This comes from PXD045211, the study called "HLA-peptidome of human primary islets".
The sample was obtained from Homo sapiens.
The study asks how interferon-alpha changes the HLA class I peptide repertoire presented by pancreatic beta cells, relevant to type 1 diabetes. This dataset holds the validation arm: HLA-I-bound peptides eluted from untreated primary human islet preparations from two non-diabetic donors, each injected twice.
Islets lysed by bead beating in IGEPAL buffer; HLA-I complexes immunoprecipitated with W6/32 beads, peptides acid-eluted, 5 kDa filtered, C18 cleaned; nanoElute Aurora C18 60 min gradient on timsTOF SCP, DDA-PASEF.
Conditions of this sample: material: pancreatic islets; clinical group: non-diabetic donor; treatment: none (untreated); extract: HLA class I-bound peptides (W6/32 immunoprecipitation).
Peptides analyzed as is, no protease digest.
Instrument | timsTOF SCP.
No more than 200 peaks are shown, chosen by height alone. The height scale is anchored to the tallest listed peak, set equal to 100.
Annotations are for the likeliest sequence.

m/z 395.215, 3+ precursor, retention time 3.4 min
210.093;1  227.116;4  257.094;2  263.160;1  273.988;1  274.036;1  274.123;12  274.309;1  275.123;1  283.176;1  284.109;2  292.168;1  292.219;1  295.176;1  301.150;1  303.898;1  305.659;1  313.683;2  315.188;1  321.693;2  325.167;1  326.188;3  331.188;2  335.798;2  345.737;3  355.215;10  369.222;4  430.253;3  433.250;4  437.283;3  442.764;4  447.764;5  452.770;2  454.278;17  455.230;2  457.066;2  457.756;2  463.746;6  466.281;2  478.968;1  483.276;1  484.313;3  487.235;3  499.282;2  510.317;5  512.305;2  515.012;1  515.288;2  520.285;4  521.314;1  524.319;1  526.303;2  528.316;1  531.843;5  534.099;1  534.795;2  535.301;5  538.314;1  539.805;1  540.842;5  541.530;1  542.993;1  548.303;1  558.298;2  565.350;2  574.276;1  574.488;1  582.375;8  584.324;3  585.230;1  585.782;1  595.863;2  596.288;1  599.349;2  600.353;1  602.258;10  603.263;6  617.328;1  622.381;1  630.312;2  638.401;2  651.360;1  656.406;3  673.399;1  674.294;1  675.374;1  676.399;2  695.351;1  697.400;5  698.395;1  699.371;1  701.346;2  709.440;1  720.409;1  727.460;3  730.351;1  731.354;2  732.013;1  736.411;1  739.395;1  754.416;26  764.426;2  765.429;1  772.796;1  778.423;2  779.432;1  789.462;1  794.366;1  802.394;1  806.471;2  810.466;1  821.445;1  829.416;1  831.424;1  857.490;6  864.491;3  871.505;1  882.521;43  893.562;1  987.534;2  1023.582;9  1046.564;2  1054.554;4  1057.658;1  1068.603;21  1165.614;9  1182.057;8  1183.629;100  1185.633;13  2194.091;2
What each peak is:
  227.116 y2
  355.215 y3
  454.278 y4
  582.375 y5
  697.400 y6
  754.416 y7
  882.521 y8
  1068.603 y9
  534.795 y9^2
  487.235 b4
  602.258 b5
  730.351 b6
  829.416 b7
  565.350 y5-17
  283.176 y5-17^2
  736.411 y7-18
  864.491 y8-18
  433.250 y8-17^2
  526.303 y9-17^2
  284.109 b2-18
  585.230 b5-17
  274.123 a2
  1183.629 precursor
  301.150 internal KGD
  275.123 a2 isotope
  603.263 b5 isotope
  698.395 y6 isotope
Proposed sequence: DWKGDKVKAH
Probability: 99%
Other candidates: none found
Elemental formula: C53H82N16O15; Share of listed intensity explained: 57%; Cleavages seen: 8 of 9; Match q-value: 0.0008; Protein: Fibrinogen beta chain (FGB, P02675); Residues: 346-355; Order not shown by the fragments: A9-H10